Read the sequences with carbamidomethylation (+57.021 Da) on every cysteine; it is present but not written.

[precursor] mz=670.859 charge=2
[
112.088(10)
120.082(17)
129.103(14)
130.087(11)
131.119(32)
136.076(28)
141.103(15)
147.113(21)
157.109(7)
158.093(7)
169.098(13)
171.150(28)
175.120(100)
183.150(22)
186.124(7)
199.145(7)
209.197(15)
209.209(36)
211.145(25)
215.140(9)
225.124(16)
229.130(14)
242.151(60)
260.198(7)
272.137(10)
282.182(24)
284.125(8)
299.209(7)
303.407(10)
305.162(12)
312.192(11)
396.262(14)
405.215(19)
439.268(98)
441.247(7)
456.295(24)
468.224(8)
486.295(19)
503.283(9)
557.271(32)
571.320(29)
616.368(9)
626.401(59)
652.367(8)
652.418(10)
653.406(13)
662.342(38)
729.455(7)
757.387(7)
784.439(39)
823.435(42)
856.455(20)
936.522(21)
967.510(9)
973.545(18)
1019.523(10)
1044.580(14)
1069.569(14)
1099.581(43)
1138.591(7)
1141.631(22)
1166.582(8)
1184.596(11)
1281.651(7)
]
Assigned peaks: y1 at 175.12; y6 at 784.44; y9 at 1069.57; y10 at 1184.60; b2 at 272.14; b5 at 557.27; b7 at 757.39; b8 at 856.46; b9 at 1019.52; b10 at 1166.58; y1-H2O at 157.11; y1-NH3 at 158.09; y2-NH3 at 305.16; y3-NH3 at 468.22; a10 at 1138.59; precursor-NH3++ at 662.34; imm(R-NH3) at 112.09; imm(F) at 120.08; imm(Y) at 136.08
Suggested sequence: RDGLDSIVYFR
Estimated probability: 90%
Other contenders: none close
Modified residues: none | Elemental formula: C60H93N17O18 | Calculated monoisotopic mass: 1339.6884 Da | Bond coverage: 7 of 10 | Measured neutral mass: 1339.703 Da | Order not shown by the fragments: G3-D5, S6-I7

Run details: Species of origin: Drosophila melanogaster. Digest: trypsin. The fragmentation method was HCD.